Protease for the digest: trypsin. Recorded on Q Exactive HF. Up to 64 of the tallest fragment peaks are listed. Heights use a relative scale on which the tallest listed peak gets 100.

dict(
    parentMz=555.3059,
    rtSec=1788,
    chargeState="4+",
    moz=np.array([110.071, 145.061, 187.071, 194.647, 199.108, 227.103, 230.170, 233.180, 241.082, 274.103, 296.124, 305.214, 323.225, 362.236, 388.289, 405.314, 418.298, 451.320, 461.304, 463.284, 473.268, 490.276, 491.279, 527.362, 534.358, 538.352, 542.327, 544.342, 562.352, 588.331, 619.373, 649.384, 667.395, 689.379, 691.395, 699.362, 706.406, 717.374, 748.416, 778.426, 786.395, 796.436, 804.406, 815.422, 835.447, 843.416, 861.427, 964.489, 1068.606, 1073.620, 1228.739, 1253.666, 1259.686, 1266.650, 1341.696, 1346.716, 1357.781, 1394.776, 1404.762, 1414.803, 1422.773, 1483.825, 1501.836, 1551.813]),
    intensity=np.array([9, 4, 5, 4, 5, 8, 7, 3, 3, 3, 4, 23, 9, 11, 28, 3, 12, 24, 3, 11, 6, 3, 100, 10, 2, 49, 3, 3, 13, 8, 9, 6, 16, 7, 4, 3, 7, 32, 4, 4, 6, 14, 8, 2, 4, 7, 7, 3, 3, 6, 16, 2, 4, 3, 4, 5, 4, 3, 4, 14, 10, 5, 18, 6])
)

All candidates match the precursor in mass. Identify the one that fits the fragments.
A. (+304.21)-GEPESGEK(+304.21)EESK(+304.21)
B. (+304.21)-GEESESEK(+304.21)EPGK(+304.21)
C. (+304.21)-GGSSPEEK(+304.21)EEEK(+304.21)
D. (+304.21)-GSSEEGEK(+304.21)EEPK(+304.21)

A: (+304.21)-GEPESGEK(+304.21)EESK(+304.21). Totals of matched b and y ions: 16 for A, 3 for B, 2 for C and 2 for D.

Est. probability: 0.99
Identified fragments:
491.279  b2
538.352  y2
717.374  b4
451.320  y1
305.214  cleaved tag
1501.836  y8
667.395  y3
1228.739  y5
796.436  y4
1414.803  y7
562.352  int. EK(+304.21)
463.284  a2
362.236  b1
1422.773  b8
619.373  int. GEK(+304.21)
227.103  int. EP
804.406  b5
588.331  b3
861.427  b6
689.379  a4
843.416  b6-H2O
706.406  int. SGEK(+304.21)
473.268  b2-H2O
1551.813  b9
649.384  y3-H2O
786.395  b5-H2O
187.071  int. GE
199.108  int. EP-CO
1483.825  y8-H2O
691.395  int. EK(+304.21)E
778.426  y4-H2O
145.061  int. SG
1357.781  y6
748.416  int. GEK(+304.21)E
1404.762  b8-H2O
699.362  b4-H2O
274.103  int. ESG
544.342  int. EK(+304.21)-H2O
1394.776  a8
534.358  int. EK(+304.21)-CO